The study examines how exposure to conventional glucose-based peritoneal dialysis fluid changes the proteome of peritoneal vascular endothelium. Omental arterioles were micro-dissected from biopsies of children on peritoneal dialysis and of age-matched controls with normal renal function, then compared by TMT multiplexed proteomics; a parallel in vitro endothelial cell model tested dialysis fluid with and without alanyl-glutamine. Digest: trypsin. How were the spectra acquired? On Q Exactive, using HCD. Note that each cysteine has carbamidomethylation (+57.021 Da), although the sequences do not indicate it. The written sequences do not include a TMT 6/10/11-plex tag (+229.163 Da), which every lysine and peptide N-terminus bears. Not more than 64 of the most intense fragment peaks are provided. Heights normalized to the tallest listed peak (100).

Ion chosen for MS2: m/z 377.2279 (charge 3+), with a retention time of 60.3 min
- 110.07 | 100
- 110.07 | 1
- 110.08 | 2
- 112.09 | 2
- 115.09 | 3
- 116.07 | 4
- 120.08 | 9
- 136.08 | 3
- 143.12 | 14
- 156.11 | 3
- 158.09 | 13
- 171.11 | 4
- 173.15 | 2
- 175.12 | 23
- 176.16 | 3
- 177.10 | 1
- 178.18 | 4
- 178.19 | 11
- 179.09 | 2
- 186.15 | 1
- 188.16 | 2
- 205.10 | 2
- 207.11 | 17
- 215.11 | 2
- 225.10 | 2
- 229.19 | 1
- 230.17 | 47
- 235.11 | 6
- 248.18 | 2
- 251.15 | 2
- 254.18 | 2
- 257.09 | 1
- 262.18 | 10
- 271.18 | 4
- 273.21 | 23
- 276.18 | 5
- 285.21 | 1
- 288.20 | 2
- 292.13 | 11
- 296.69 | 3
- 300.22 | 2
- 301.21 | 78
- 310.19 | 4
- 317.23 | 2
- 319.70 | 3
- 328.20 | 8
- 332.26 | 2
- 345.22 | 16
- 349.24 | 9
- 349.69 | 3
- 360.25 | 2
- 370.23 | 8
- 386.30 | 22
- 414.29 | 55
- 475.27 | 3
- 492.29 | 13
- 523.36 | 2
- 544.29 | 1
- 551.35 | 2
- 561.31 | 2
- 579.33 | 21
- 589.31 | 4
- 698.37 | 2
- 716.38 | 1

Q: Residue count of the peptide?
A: 8 amino acid residues.

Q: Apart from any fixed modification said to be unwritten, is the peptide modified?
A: Nope.

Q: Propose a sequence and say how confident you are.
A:
#1 ALHSFGIR [99%]

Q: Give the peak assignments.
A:
y1	175.12
y2	288.20
y3	345.22
y4	492.29
y5	579.33
y6	716.38
b1	301.21
b2	414.29
b3	551.35
b3²⁺	276.18
b4²⁺	319.70
y1-NH3	158.09
y2-NH3	271.18
y3-NH3	328.20
y4-NH3	475.27
y5-H2O	561.31
y6-H2O	698.37
y6-H2O²⁺	349.69
a1	273.21
a2	386.30
a3	523.36
internal GI-CO	143.12
internal GI	171.11
internal FG-CO	177.10
internal FG	205.10
internal SF-CO	207.11
internal HS	225.10
internal SF	235.11
internal LH	251.15
internal SFG	292.13
Imm-H	110.07
Imm-R-NH3	112.09
Imm-F	120.08
intact tag	230.17

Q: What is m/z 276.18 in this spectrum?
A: The identity of the m/z 276.18 peak is b3²⁺: the first 3 residues (ALH), charge 2+.

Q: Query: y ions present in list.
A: y1, y2, y3, y4, y5 and y6.